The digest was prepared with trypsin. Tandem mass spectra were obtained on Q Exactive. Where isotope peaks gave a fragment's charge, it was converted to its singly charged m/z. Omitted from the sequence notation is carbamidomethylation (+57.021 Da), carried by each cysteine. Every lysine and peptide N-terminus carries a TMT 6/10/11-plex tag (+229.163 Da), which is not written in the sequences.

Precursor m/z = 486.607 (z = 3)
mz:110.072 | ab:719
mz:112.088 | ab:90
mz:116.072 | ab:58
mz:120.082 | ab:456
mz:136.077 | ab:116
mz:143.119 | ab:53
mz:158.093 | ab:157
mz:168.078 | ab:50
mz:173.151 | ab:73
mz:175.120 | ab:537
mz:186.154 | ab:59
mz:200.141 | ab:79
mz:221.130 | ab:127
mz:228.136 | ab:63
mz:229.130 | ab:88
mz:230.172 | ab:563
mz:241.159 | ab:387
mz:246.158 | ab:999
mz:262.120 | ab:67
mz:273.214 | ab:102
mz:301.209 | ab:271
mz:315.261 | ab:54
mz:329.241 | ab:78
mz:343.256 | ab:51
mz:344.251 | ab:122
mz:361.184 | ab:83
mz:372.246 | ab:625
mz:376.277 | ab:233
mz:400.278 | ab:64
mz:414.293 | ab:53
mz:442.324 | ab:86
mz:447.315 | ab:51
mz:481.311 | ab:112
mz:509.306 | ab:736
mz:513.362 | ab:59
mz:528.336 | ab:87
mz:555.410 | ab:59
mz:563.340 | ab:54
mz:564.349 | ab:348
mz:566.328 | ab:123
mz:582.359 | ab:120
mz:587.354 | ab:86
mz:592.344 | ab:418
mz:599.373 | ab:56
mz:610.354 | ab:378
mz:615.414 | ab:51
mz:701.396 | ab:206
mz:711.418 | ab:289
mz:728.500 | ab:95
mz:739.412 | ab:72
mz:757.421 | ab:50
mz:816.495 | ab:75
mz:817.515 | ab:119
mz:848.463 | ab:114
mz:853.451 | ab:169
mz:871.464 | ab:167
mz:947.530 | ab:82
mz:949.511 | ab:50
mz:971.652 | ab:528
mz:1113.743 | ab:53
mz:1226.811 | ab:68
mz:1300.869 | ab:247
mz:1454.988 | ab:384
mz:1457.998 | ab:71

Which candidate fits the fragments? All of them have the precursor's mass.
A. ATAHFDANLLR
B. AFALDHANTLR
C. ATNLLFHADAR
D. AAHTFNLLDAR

Best fit: D

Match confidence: 99%
Peak labels: 110.072 = imm H | 112.088 = imm R-NH3 | 120.082 = imm F | 158.093 = y1-NH3 | 175.120 = y1 | 200.141 = internal-NL-CO | 228.136 = internal-NL | 229.130 = y2-NH3 | 230.172 = cleaved tag | 246.158 = y2 | 262.120 = internal-FN | 273.214 = a1 | 301.209 = b1 | 344.251 = a2 | 361.184 = y3 | 372.246 = b2 | 481.311 = a3 | 509.306 = b3 | 582.359 = a4 | 587.354 = y5 | 592.344 = b4-H2O | 610.354 = b4 | 701.396 = y6 | 739.412 = b5-H2O | 757.421 = b5 | 848.463 = y7 | 853.451 = b6-H2O | 871.464 = b6 | 949.511 = y8